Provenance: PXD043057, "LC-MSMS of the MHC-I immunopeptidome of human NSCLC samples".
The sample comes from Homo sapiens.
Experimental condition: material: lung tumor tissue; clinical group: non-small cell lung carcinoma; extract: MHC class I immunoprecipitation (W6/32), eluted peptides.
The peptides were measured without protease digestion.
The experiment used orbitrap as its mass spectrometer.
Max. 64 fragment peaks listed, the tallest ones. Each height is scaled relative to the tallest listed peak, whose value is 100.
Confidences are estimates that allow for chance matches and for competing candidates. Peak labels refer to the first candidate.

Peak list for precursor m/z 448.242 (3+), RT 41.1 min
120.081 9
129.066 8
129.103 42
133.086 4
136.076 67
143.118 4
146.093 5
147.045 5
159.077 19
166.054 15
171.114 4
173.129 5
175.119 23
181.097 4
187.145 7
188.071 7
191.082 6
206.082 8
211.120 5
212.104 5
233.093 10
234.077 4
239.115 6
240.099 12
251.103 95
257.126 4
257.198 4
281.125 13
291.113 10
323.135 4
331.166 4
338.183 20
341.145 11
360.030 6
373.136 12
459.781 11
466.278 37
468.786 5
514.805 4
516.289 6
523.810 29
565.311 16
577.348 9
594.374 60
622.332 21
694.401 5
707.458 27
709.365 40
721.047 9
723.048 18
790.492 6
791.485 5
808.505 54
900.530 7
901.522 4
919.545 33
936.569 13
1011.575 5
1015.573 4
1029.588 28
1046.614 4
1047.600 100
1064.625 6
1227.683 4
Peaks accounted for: imm. Y at 136.076 | y1 at 175.119 | a2 at 251.103 | int(QQ) at 257.126 | int(KK) at 257.198 | y2 at 338.183 | y7-H2O++ at 459.781 | y3 at 466.278 | y7++ at 468.786 | y8-H2O++ at 523.810 | y4-NH3 at 577.348 | y4 at 594.374 | y5 at 707.458 | y6-H2O at 790.492 | y6-NH3 at 791.485 | y6 at 808.505 | y7-NH3 at 919.545 | y7 at 936.569 | y8-H2O at 1046.614 | y8-NH3 at 1047.600 | y8 at 1064.625 | y9 at 1227.683
Peptide candidates:
1) DYQQTIKKYR	0.99
Calculated monoisotopic mass: 1341.7041 Da | From protein: Dynactin subunit 1 (DCTN1, Q14203) | Protein positions: 512-521 | Taxon: Homo sapiens | Observed mass: 1341.704 Da